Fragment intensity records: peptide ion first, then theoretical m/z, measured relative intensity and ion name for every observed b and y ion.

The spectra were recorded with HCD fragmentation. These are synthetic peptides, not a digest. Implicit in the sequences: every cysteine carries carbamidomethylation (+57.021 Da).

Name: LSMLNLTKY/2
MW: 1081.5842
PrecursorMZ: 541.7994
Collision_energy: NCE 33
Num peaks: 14
182.081 280 y1+
201.123 529 b2+
310.176 529 y2+
332.164 170 b3+
411.224 470 y3+
445.248 30 b4+
524.308 220 y4+
559.291 160 b5+
638.351 589 y5+
672.375 30 b6+
751.435 509 y6+
773.423 20 b7+
882.475 699 y7+
969.507 999 y8+

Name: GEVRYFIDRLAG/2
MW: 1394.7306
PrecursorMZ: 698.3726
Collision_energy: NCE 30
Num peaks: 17
147.076 20 y2+
187.071 40 b2+
286.140 10 b3+
416.262 210 y4+
442.241 40 b4+
531.289 30 y5+
555.806 20 y9++
568.796 100 b9++
605.341 999 y10++
625.338 30 b10++
644.373 30 y6+
660.857 50 b11++
752.373 30 b6+
791.441 60 y7+
865.457 40 b7+
954.504 100 y8+
980.484 140 b8+

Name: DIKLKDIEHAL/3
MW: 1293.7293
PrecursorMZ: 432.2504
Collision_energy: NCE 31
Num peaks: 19
132.102 500 y1+
203.139 370 y2+
229.118 210 b2+
299.700 140 b5++
340.198 490 y3+
357.213 270 b3+
413.227 200 y7++
469.241 310 y4+
469.769 200 y8++
470.297 220 b4+
533.816 999 y9++
546.806 320 b9++
582.325 310 y5+
590.358 90 y10++
598.392 110 b5+
697.352 420 y6+
825.446 509 y7+
938.531 200 y8+
955.546 110 b8+

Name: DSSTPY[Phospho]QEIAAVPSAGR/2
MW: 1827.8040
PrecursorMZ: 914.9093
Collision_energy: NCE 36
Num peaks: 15
175.119 60 y1+
203.066 40 b2+
232.140 30 y2+
303.178 20 y3+
390.210 30 y4+
487.262 999 y5+
586.331 200 y6+
657.368 240 y7+
719.840 80 y13++
728.405 430 y8+
841.489 220 y9+
970.532 170 y10+
1098.590 130 y11+
1341.620 60 y12+
1438.673 120 y13+

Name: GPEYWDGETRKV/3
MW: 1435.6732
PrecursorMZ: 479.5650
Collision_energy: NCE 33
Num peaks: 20
118.086 70 y1+
155.081 849 b2+
246.181 60 y2+
252.169 130 y4++
284.124 390 b3+
316.690 20 y5++
345.201 490 y6++
402.282 90 y3+
402.714 220 y7++
447.187 40 b4+
495.754 629 y8++
503.330 539 y4+
577.285 539 y9++
632.373 160 y5+
641.807 380 y10++
689.394 849 y6+
748.294 30 b6+
804.421 999 y7+
990.500 300 y8+
1153.564 20 y9+